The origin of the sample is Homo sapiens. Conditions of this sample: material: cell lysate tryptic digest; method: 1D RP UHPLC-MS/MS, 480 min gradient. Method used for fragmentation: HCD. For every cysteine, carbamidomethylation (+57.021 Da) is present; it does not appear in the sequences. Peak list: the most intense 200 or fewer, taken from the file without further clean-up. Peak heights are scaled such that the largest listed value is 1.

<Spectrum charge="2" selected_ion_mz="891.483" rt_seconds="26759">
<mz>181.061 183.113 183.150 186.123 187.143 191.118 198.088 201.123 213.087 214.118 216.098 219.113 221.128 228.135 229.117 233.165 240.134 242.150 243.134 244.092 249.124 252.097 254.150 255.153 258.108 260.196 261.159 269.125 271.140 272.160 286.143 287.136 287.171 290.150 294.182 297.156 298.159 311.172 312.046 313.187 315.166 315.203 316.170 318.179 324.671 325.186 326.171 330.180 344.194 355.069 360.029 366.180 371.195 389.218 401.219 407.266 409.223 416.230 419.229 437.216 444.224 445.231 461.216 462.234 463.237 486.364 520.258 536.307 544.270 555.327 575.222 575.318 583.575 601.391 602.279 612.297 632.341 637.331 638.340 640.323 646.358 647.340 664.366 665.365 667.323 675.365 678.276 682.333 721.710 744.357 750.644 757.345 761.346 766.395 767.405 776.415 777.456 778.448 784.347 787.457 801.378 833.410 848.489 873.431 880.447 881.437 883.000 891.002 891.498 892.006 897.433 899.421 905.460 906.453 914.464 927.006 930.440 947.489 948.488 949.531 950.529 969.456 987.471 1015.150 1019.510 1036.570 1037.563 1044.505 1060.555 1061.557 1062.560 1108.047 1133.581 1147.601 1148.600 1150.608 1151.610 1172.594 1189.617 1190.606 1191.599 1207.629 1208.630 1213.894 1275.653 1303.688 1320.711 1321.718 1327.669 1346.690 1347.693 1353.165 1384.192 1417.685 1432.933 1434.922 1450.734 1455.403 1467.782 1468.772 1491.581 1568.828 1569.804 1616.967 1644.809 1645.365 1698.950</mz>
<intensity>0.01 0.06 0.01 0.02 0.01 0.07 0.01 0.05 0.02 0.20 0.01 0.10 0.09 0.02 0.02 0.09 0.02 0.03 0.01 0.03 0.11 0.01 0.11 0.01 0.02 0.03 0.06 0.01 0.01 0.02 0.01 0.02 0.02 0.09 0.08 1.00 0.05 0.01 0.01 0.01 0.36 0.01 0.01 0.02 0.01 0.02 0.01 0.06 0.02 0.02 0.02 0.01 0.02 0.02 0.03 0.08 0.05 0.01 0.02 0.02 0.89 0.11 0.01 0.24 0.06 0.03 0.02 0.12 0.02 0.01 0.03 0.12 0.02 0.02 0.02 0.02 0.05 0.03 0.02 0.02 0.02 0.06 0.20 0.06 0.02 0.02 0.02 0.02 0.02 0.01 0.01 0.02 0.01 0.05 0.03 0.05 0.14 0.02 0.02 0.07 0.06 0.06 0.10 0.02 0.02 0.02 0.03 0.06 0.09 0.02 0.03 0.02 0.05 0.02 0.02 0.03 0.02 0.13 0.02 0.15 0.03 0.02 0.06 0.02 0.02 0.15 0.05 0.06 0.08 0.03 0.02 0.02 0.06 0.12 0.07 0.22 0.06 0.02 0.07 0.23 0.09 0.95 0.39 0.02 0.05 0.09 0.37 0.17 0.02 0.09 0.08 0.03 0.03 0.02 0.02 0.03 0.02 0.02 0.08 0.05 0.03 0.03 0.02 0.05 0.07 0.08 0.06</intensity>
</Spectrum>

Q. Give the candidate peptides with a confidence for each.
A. (carb)-AVTFIGNSTAIQELFK
Chance of being right: 0.99

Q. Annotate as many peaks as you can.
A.
183.113 → internal VT-H2O
186.123 → a2
201.123 → internal VT
214.118 → b2
221.128 → internal TF-CO
233.165 → internal FI-CO
242.150 → internal IQ
243.134 → internal EL
249.124 → internal TF
258.108 → internal QE
261.159 → internal FI
287.171 → a3
294.182 → y2
297.156 → b3-H2O
298.159 → b3-H2O isotope
313.187 → internal AIQ
315.166 → b3
316.170 → b3 isotope
318.179 → internal FIG
371.195 → internal IQE
407.266 → y3
419.229 → internal TFIG
444.224 → b4-H2O
445.231 → b4-H2O isotope
462.234 → b4
463.237 → b4 isotope
536.307 → y4
575.318 → b5
632.341 → b6
646.358 → y5-H2O
647.340 → y5-NH3
664.366 → y5
665.365 → y5 isotope
777.456 → y6
833.410 → b8
848.489 → y7
949.531 → y8
950.529 → y8 isotope
1036.570 → y9
1133.581 → y10-NH3
1150.608 → y10
1151.610 → y10 isotope
1189.617 → y11-H2O
1190.606 → y11-NH3
1191.599 → y11-NH3 isotope
1207.629 → y11
1208.630 → y11 isotope
1303.688 → y12-NH3
1320.711 → y12
1321.718 → y12 isotope
1467.782 → y13
1568.828 → y14